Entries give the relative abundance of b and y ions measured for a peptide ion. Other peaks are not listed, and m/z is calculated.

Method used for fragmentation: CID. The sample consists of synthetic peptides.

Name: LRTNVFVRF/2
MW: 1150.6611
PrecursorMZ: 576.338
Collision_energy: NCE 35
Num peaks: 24
166.086 3 y1
243.145 2 b4++
270.192 10 b2
292.679 1 b5++
322.187 9 y2
334.200 3 y5++
366.214 20 b6++
371.240 3 b3
391.221 2 y6++
415.748 2 b7++
421.256 8 y3
441.745 3 y7++
485.283 22 b4
493.798 79 b8++
519.796 17 y8++
568.324 100 y4
584.352 13 b5
667.393 11 y5
731.420 27 b6
781.436 15 y6
830.488 35 b7
882.483 48 y7
986.589 8 b8
1038.584 1 y8

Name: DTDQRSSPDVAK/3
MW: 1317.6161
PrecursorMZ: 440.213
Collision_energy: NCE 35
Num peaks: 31
147.113 2 y1
159.113 1 y3++
217.082 14 b2
218.150 3 y2
265.153 19 y5++
308.638 4 b5++
308.669 4 y6++
317.218 12 y3
332.109 13 b3
352.154 3 b6++
352.185 3 y7++
395.670 22 b7++
430.235 15 y8++
432.245 5 y4
444.196 1 b8++
460.167 2 b4
494.265 78 y9++
501.710 18 b9++
529.298 57 y5
551.244 2 b10++
551.778 100 y10++
586.763 5 b11++
602.302 26 y11++
616.269 6 b5
616.330 6 y6
703.301 4 b6
703.362 4 y7
790.333 4 b7
859.463 1 y8
887.385 1 b8
1002.412 1 b9

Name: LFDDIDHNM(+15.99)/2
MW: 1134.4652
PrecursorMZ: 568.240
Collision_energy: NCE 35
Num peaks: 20
166.053 2 y1
261.160 22 b2
280.096 4 y2
323.137 1 y5++
376.187 10 b3
417.155 7 y3
428.695 1 b7++
438.164 1 y7++
485.717 2 b8++
491.214 11 b4
511.698 11 y8++
532.182 29 y4
604.298 8 b5
645.266 12 y5
719.325 4 b6
760.293 18 y6
856.384 6 b7
875.320 100 y7
970.427 10 b8
1022.388 8 y8

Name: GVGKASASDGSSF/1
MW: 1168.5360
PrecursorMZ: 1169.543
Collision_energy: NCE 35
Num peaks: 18
342.214 1 b4
397.172 1 y4
413.251 8 b5
500.283 14 b6
512.199 2 y5
571.320 21 b7
599.231 10 y6
658.352 23 b8
670.268 5 y7
757.300 15 y8
773.379 100 b9
828.337 10 y9
830.400 19 b10
917.432 45 b11
956.432 17 y10
1004.464 38 b12
1013.453 63 y11
1112.522 8 y12

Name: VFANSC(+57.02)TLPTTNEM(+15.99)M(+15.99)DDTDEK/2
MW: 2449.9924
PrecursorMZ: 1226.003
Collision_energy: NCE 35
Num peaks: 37
391.182 1 y3
432.224 1 b4
492.230 3 y4
519.256 1 b5
607.257 2 y5
630.224 2 y10++
679.287 1 b6
680.748 1 y11++
722.284 2 y6
731.271 1 y12++
779.798 2 y13++
780.334 2 b7
836.340 1 y14++
869.319 2 y7
893.419 16 b8
990.471 1 b9
1010.395 2 y17++
1016.355 5 y8
1067.417 4 y18++
1091.519 3 b10
1102.935 8 y19++
1145.397 5 y9
1176.469 2 y20++
1192.567 2 b11
1259.440 7 y10
1306.610 1 b12
1360.488 7 y11
1435.652 2 b13
1461.536 1 y12
1558.588 100 y13
1582.688 1 b14
1671.672 8 y14
1729.723 1 b15
1772.720 4 y15
1844.750 2 b16
1932.751 2 y16
1959.777 2 b17

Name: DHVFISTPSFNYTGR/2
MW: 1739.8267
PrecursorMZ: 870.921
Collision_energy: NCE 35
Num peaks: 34
253.093 9 b2
333.188 2 y3
352.162 32 b3
449.227 1 b8++
471.227 3 y8++
496.251 3 y4
499.230 29 b4
565.267 1 y10++
566.277 2 b10++
610.294 5 y5
612.314 48 b5
621.809 1 y11++
623.299 1 b11++
695.344 1 y12++
699.346 20 b6
704.830 1 b12++
755.354 6 b13++
757.363 4 y6
800.394 16 b7
813.407 19 y14++
844.395 10 y7
897.446 1 b8
941.448 100 y8
984.479 1 b9
1042.495 37 y9
1129.527 95 y10
1131.547 4 b10
1242.611 35 y11
1245.590 2 b11
1389.680 43 y12
1408.653 2 b12
1488.748 14 y13
1509.701 1 b13
1566.722 1 b14

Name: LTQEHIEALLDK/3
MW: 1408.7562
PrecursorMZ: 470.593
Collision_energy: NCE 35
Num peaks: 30
147.113 3 y1
188.116 1 y3++
215.139 14 b2
262.140 2 y2
280.176 1 y5++
305.153 1 b5++
343.198 4 b3
361.695 2 b6++
375.224 5 y3
401.239 5 y7++
426.217 6 b7++
461.735 10 b8++
469.769 1 y8++
488.308 3 y4
518.277 3 b9++
534.290 11 y9++
559.345 8 y5
574.819 2 b10++
598.320 72 y10++
609.299 4 b5
632.333 3 b11++
648.843 100 y11++
688.388 8 y6
722.383 1 b6
801.472 2 y7
851.426 1 b7
922.463 1 b8
938.531 1 y8
1035.547 1 b9
1067.573 1 y9

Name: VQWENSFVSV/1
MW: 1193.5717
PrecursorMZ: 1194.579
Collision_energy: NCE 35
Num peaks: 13
414.214 1 b3
451.255 1 y4
538.287 1 y5
543.256 5 b4
652.330 4 y6
657.299 6 b5
744.331 8 b6
781.373 3 y7
891.400 32 b7
967.452 21 y8
990.468 100 b8
1077.500 32 b9
1095.510 2 y9

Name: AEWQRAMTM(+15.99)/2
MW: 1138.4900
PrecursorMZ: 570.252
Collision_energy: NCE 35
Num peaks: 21
166.053 28 y1
201.087 5 b2
267.101 44 y2
313.143 1 y5++
336.167 1 b5++
377.173 1 y6++
387.166 6 b3
398.141 10 y3
437.205 3 b7++
469.179 11 y4
470.212 79 y7++
487.729 12 b8++
515.225 6 b4
534.734 3 y8++
625.280 20 y5
671.326 13 b5
742.363 15 b6
753.338 15 y6
873.404 61 b7
939.418 15 y7
974.451 100 b8

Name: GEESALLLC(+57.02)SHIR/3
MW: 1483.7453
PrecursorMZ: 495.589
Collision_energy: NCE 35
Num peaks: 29
144.605 1 y2++
175.119 1 y1
187.071 10 b2
213.135 1 y3++
256.651 1 y4++
288.203 1 y2
316.114 2 b3
336.666 2 y5++
393.208 6 y6++
403.146 1 b4
425.262 1 y3
449.750 6 y7++
474.183 3 b5
506.292 8 y8++
512.294 1 y4
541.811 5 y9++
585.327 15 y10++
587.267 1 b6
599.282 1 b11++
649.848 100 y11++
655.824 1 b12++
672.325 1 y5
700.351 1 b7
714.369 1 y12++
785.409 1 y6
813.435 1 b8
898.493 1 y7
973.466 1 b9
1011.577 1 y8

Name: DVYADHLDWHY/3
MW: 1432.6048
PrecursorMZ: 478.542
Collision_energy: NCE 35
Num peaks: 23
182.081 13 y1
215.103 100 b2
253.113 2 y3++
319.140 1 y2
351.148 1 b6++
367.169 1 y5++
378.166 11 b3
407.690 16 b7++
435.698 6 y6++
449.203 6 b4
465.204 2 b8++
493.212 19 y7++
505.219 14 y3
528.730 85 y8++
564.230 1 b5
620.246 1 y4
626.773 6 b10++
659.796 1 y10++
701.289 1 b6
733.330 1 y5
870.389 1 y6
929.400 1 b8
985.416 1 y7

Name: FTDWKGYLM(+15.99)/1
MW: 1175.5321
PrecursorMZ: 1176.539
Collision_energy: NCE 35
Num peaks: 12
364.150 3 b3
442.201 1 y3
499.222 3 y4
550.230 15 b4
627.317 10 y5
678.325 11 b5
735.346 11 b6
813.396 46 y6
898.409 49 b7
928.423 9 y7
1011.493 100 b8
1029.471 3 y8

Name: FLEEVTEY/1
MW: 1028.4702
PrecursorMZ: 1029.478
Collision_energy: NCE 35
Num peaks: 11
311.124 1 y2
390.202 5 b3
412.171 1 y3
511.240 3 y4
519.245 15 b4
618.313 37 b5
640.282 4 y5
719.361 29 b6
769.325 4 y6
848.404 100 b7
882.409 1 y7